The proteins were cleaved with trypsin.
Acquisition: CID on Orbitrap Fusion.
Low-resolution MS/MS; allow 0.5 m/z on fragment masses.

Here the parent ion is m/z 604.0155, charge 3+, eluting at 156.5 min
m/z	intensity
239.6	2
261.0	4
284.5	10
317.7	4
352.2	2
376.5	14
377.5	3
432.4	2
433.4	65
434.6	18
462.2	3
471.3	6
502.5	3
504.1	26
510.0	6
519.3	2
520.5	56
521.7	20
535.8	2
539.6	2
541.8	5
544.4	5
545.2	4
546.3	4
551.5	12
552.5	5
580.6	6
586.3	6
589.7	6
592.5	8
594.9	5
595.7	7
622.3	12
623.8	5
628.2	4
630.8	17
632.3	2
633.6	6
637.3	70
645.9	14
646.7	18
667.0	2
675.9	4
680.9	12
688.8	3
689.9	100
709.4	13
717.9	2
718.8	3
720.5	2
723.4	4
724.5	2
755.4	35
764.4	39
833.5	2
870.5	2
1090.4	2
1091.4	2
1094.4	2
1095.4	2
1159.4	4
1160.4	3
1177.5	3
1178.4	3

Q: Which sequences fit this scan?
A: LGLPGLATFGYSLSGK(+229.16) [confident]

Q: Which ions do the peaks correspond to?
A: 376.5 (y1), 433.4 (y2), 520.5 (y3), 633.6 (y4), 720.5 (y5), 544.4 (y8 2+), 594.9 (y9 2+), 630.8 (y10 2+), 764.4 (y13 2+), 284.5 (b3), 551.5 (b6), 723.4 (b8), 645.9 (b13 2+), 502.5 (y3-H2O), 637.3 (b13-H2O 2+), 377.5 (y1 isotope), 434.6 (y2 isotope), 552.5 (b6 isotope), 724.5 (b8 isotope)

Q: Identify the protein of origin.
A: Integrin alpha-3 (Itga3, Q62470), residues 423 to 438.

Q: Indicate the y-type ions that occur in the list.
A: y1, y2, y3, y4, y5, y8, y9, y10 and y13.

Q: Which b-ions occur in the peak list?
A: b3, b6, b8 and b13.

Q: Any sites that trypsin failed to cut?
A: No missed sites.